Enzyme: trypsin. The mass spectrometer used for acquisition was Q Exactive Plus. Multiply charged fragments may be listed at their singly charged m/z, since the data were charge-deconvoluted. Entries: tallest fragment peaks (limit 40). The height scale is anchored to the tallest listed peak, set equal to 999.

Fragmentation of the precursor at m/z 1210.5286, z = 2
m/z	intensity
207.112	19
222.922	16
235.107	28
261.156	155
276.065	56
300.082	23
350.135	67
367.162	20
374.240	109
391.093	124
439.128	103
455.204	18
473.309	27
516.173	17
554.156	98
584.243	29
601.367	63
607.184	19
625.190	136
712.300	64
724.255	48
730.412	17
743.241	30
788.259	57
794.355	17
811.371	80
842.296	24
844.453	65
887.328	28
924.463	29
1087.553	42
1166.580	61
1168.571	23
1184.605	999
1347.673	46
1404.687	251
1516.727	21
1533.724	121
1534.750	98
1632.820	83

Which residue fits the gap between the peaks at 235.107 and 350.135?
A residue mass of 115.027, that of aspartate (D), matches the observed gap of 115.028.

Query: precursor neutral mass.
2419.043 Da, found by subtracting 1.00728 from the m/z and multiplying the difference by 2.

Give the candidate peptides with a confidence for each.
AYDC(+57.02)DYVEGYPGWNEQVLGGK [confident]

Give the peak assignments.
261.156 (y3+), 374.240 (y4+), 473.309 (y5+), 601.367 (y6+), 730.412 (y7+), 844.453 (y8+), 1087.553 (y10+), 1184.605 (y11+), 1347.673 (y12+), 1404.687 (y13+), 1533.724 (y14+), 235.107 (b2+), 350.135 (b3+), 625.190 (b5+), 788.259 (b6+), 887.328 (b7+), 607.184 (b5-H2O+), 207.112 (a2+), 276.065 (internal DC(+57.02)), 391.093 (internal DC(+57.02)D), 439.128 (internal YDC(+57.02)), 455.204 (internal PGWN), 554.156 (internal YDC(+57.02)D), 584.243 (internal PGWNE)

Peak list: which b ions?
b2, b3, b5, b6 and b7.

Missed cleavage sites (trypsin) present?
None were missed.

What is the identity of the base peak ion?
m/z 1184.605 is identified as y11+, representing the last 11 residues (PGWNEQVLGGK), charge 1+.

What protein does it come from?
Zinc-ribbon domain-containing protein (NVIE_018880, A0A060HRI8), residues 159 to 179.